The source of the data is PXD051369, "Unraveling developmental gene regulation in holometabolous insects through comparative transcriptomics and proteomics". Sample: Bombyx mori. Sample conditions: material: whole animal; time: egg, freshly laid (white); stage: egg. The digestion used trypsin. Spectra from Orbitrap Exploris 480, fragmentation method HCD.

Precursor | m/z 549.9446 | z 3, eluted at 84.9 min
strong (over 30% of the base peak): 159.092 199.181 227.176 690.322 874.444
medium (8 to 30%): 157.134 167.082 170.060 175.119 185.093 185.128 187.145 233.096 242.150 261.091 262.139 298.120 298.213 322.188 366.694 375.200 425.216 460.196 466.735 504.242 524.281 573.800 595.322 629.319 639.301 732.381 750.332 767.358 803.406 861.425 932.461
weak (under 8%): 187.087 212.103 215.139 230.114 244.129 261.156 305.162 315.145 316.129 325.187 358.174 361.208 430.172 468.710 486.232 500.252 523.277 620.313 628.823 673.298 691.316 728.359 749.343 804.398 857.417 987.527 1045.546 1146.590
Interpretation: EMLQTLAEHAVSYR [99%]
Monoisotopic mass: 1646.8086 Da | Precursor mass error: +2.0 ppm | Share of listed intensity explained: 24% | Bond coverage: 10 of 13 | Taxon: Bombyx mori | Measured neutral mass: 1646.812 Da | Order taken from the database: E1-M2, L3-Q4, S12-Y13
Assignments:
y1 +R	175.119
y3 +SY	425.216
y4 +V	524.281
y5 +A	595.322
y6 +H	732.381
y6++	366.694
y7 +E	861.425
y8 +A	932.461
y8++	466.735
y9 +L	1045.546
y9++	523.277
y10 +T	1146.590
y10++	573.800
b2 +EM	261.091
y11-H2O++	628.823
y11-NH3++	629.319
b13-H2O++	728.359
a2	233.096